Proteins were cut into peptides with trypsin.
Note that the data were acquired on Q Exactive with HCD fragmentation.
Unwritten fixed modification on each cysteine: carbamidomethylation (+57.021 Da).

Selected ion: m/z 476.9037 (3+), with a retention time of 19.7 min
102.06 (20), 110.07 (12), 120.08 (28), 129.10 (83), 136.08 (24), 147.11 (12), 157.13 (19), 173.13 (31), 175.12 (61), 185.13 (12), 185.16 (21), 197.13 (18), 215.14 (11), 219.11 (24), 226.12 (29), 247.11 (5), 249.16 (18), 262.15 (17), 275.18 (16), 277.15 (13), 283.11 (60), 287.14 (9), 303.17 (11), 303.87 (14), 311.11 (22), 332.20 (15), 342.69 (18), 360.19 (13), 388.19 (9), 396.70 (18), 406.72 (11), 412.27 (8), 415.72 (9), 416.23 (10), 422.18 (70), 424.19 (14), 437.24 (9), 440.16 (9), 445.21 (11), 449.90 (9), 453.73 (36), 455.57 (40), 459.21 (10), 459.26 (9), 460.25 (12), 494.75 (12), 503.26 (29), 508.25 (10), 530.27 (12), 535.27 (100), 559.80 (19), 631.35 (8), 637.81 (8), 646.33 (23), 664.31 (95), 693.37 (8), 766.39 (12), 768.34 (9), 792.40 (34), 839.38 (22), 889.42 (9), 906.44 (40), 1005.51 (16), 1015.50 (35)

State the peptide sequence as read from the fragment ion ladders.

The precursor has m/z 476.9037 and charge 3+, which gives a neutral mass of 1427.689 Da.

Reading the y ions from the C-terminus, with water plus a proton (19.018) as the start:
y1 175.12: +156.10 = R
y2 262.15: +87.03 = S
y3 422.18: +160.03 = C(+57.02)
y4 535.27: +113.09 = L/I
y5 664.31: +129.04 = E
y6 792.40: +128.09 = K
y7 906.44: +114.04 = N
y8 1005.51: +99.07 = V
From: last y ion; to: whole peptide (MH+); difference: 423.19 = a gap (residues unknown)

Here is the b series, read from the N-terminus and starting from a proton (1.007):
b2 311.11: +310.10 = a gap that fits M(+15.99) + Y (order open)
b3 424.19: +113.08 = L/I

Result: (310.10 Da)LVNKELCSR, incomplete where a mass is shown. L is written for L/I.

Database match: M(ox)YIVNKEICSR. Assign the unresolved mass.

The gap of 310.10 is M(ox)Y, calculated 310.099.
Its calculated mass is 1427.690 Da, and the precursor gives 1427.689.

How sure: confident
Assigned peaks:
- y1, 175.12
- y2, 262.15
- y3, 422.18
- y4, 535.27
- y5, 664.31
- y6, 792.40
- y6^2, 396.70
- y7, 906.44
- y7^2, 453.73
- y8, 1005.51
- y8^2, 503.26
- y9^2, 559.80
- b2, 311.11
- b3, 424.19
- y6-17^2, 388.19
- y7-17, 889.42
- y7-17^2, 445.21
- y8-17^2, 494.75
- b2-64, 247.11
- b3-64, 360.19
- b4-64, 459.26
- a2, 283.11
- precursor-64^3, 455.57
- int YI-28, 249.16
- int YI, 277.15
- imm E, 102.06
- imm Y, 136.08